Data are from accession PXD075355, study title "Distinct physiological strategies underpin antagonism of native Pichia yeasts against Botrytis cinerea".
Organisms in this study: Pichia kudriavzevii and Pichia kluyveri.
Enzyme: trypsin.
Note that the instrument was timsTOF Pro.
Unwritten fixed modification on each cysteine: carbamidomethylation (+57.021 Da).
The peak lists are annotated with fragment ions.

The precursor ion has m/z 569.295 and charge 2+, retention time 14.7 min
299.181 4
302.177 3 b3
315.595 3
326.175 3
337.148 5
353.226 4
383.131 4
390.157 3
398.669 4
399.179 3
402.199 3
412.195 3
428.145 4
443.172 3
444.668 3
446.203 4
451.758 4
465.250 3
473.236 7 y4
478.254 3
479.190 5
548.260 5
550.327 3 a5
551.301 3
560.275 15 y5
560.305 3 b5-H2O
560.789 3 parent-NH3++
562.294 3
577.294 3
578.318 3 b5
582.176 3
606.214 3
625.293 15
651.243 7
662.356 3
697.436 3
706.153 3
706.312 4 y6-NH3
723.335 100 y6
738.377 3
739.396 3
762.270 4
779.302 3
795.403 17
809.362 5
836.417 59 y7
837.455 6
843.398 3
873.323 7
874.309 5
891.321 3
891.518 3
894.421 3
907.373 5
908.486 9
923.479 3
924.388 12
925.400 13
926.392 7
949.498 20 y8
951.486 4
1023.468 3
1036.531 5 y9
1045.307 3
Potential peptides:
* TSLIYSNPDK (0.99)
Mods: none | Formula: C50H80N12O18 | Intensity explained: 48% | Cleavages seen: 6 of 9 | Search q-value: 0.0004 | Precursor neutral mass: 1136.575 Da